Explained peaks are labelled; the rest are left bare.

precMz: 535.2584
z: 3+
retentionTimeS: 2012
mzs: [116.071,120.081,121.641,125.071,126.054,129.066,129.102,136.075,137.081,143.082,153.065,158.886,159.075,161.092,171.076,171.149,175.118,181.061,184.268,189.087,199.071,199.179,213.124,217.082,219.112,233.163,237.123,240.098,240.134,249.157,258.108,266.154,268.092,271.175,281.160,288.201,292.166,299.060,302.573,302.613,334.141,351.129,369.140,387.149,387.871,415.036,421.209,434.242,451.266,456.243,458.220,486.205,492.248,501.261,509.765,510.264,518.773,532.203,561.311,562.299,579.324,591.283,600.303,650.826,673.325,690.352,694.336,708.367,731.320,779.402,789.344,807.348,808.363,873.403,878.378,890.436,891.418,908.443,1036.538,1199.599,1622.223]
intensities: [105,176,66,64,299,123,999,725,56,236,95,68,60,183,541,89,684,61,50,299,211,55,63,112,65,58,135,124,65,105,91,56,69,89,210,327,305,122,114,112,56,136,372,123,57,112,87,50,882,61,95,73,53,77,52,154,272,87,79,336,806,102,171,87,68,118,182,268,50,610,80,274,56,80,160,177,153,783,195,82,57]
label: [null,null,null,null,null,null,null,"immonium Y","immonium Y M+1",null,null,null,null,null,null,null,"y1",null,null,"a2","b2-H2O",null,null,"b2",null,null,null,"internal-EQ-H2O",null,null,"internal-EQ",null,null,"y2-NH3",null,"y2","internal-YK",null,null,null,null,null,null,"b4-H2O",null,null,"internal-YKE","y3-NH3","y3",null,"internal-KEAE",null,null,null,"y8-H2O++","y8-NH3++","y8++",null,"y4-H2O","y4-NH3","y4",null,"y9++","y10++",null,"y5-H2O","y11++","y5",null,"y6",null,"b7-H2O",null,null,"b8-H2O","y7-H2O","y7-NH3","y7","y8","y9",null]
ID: ESSTYKEAEQYIR (prob. 0.99)
Mods: none | Molecular formula: C69H106N18O26 | Calculated mass: 1602.7526 Da | Bond coverage: 11 of 12 | From protein: Nephrocystin 3-like N-terminal domain-containing protein (ASPBRDRAFT_211648, A0A1L9U3L0) | Protein's organism: Aspergillus brasiliensis | Order taken from the database: E1-S2

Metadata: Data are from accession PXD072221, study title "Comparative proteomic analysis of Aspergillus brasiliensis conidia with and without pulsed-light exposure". Organism of origin: Aspergillus brasiliensis CBS 101740. Proteins briefly migrated in SDS-PAGE, excised as a single band, cysteines alkylated, trypsin digested; label-free LC-MS/MS on a Q Exactive HF. Sample conditions: strain: CBS 101740; material: conidia; treatment: untreated control; dose: 0 J/cm2. Digestion was done with trypsin. MS/MS acquired on Q Exactive HF.